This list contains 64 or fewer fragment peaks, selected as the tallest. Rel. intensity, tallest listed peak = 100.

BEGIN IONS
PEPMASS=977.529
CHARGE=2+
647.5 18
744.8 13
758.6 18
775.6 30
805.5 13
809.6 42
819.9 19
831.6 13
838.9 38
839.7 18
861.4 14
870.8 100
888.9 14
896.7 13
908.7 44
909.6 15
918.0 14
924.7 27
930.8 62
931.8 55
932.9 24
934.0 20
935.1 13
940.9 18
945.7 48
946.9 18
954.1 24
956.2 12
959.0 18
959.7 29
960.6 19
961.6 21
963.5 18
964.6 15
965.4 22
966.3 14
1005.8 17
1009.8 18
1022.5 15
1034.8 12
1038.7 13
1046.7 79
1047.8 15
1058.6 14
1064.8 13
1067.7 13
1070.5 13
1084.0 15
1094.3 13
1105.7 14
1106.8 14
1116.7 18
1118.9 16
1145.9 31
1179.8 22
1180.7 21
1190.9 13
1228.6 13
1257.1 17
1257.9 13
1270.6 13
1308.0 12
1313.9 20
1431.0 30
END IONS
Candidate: VDPLVGDLVTGLQSAEGGVK [very likely]
PTMs: none | Share of listed intensity explained: 36% | Bonds covered: 7 of 19 | Protein's organism: Selaginella moellendorffii | Measured neutral mass: 1953.043 Da | Stretches of unproven order: V1-D2, P3-V5, G6-L8, G11-L12, S14-K20
Peak annotations: 647.5 [y7]; 775.6 [y8]; 945.7 [y10]; 1046.7 [y11]; 1145.9 [y12]; 1431.0 [y15]; 870.8 [y18^2]; 809.6 [b8]; 908.7 [b9]; 1009.8 [b10]; 1179.8 [b12]; 1308.0 [b13]; 909.6 [b9 13C]; 946.9 [y10 13C]; 1047.8 [y11 13C]

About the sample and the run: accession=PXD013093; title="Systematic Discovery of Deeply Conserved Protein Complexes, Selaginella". This sample is of Selaginella moellendorffii origin. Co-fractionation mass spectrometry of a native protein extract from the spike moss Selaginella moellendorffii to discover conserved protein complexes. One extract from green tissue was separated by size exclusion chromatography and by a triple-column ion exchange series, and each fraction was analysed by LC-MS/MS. Experimental condition: run type: fraction series; material: green tissue; extract: native protein extract, size exclusion chromatography; fraction: SEC fraction 06. Proteins were subjected to digestion with trypsin. The instrument in this experiment was Orbitrap Fusion Lumos. Fragment masses are of low resolution, good to about 0.5 m/z.